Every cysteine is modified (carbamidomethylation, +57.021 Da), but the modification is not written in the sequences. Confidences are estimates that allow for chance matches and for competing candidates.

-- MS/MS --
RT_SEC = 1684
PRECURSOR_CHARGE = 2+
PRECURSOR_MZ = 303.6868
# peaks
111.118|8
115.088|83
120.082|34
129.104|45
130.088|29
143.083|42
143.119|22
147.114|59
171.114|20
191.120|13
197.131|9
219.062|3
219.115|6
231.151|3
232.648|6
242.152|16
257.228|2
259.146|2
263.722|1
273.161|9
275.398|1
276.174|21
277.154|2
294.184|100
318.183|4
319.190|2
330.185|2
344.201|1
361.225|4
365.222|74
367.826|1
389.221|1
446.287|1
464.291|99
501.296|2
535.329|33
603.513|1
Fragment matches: 147.11 (y1), 294.18 (y2), 365.22 (y3), 464.29 (y4), 232.65 (y4++), 535.33 (y5), 143.08 (b2), 242.15 (b3), 129.10 (y1-H2O), 130.09 (y1-NH3), 276.17 (y2-H2O), 277.15 (y2-NH3), 115.09 (a2), 143.12 (int AV-CO), 171.11 (int AV), 191.12 (int AF-CO), 219.12 (int AF), 318.18 (int VAF), 389.22 (int AVAF), 120.08 (immonium F)
Putative peptide: AAVAFK (confidence 98%)
Formula: C29H47N7O7
Mass error: +8.8 ppm
Matched intensity: 93%
Backbone bonds with an ion: 5 of 5
Measured neutral mass: 605.359 Da
Stretches of unproven order: none

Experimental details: Source organism: Homo sapiens. Proteins were cut into peptides with trypsin. Note that fragmentation was by HCD.